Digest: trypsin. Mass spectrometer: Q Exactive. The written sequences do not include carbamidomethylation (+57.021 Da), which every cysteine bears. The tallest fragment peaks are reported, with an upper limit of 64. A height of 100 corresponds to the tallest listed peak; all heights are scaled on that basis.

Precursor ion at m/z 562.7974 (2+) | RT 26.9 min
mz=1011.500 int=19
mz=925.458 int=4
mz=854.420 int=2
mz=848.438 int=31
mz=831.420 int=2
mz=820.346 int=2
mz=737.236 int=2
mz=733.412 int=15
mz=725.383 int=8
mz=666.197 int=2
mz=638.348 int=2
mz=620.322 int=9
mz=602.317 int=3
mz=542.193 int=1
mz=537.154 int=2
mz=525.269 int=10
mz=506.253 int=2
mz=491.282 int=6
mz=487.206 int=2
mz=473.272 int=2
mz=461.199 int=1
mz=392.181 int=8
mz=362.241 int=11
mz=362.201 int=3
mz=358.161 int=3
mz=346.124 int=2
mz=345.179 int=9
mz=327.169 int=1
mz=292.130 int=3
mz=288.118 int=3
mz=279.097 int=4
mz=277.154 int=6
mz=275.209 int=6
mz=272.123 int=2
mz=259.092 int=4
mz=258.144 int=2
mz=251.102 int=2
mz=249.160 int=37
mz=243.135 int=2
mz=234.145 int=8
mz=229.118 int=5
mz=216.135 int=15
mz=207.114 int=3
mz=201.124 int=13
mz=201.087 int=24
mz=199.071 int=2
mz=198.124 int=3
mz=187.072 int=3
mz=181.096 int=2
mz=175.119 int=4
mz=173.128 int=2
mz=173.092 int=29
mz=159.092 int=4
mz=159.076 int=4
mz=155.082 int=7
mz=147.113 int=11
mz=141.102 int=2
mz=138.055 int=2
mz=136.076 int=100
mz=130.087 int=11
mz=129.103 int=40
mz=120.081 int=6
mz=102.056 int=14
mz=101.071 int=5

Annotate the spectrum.
ion	m/z
immonium Y	136.076
y1-H2O	129.103
a2	249.160
y7	848.438
y8	1011.500
y6	733.412
internal-SK	216.135
immonium E	102.056
internal-DL-CO	201.124
y1	147.113
y3	362.241
y1-NH3	130.087
internal-ESK	345.179
y5	620.322
b3	392.181
y2	275.209
b2	277.154
y4	491.282
internal-DL	229.118
internal-YD	279.097
internal-EE	259.092
internal-DLE	358.161
y5-H2O	602.317
internal-SK-H2O	198.124
internal-LE	243.135
y7-NH3	831.420
internal-EES	346.124
y4-H2O	473.272
internal-DLEE	487.206
y8++	506.253
internal-YD-CO	251.102
internal-ESK-H2O	327.169

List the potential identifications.
LYDLEESKK (99%)
Apparently also in the isolation window: AEAESLYQSK (2+, m/z 563.28): b2 201.087, y2 234.145, b3 272.123, y3 362.201, y4 525.269, y5 638.348, y6 725.383, y8 925.458